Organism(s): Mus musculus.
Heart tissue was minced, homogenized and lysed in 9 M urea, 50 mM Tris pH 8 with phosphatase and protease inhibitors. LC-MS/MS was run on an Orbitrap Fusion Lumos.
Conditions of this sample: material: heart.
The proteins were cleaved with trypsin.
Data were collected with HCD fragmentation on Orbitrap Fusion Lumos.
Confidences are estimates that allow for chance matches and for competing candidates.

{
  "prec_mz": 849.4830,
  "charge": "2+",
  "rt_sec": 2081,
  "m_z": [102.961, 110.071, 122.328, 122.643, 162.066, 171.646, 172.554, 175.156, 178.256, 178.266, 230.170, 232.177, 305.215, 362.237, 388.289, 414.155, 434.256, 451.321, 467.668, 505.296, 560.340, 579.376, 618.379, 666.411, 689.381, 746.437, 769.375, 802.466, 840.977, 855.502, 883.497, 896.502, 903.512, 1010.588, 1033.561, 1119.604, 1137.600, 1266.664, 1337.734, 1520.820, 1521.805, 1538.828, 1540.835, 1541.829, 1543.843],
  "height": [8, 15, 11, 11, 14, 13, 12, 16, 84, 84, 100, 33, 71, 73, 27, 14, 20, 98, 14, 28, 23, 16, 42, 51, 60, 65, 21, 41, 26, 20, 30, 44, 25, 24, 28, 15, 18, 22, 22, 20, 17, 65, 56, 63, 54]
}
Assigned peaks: 451.321: y1+ +K(tmtpro); 579.376: y2+ +Q; 666.411: y3+ +S; 896.502: y5+ +TE; 505.296: y6++ +L; 362.237: b1+ +(tmtpro)-G; 560.340: b3+ +PT; 689.381: b4+ +E; 802.466: b5+ +L; 903.512: b6+ +T; 840.977: parent-NH3++; 305.215: whole tag
Putative peptide: (tmtpro)-GPTELTESQK(tmtpro)
Confidence: 0.99
Modifications: a TMTpro tag on the N-terminus and a TMTpro tag on K10 | Molecular formula: C61[13C]14H126N14[15N]4O25 | Calculated monoisotopic mass: 1696.9493 Da | Precursor mass error: +1.3 ppm | Bonds covered: 8 of 9 | Residues the ladder does not order: P2-T3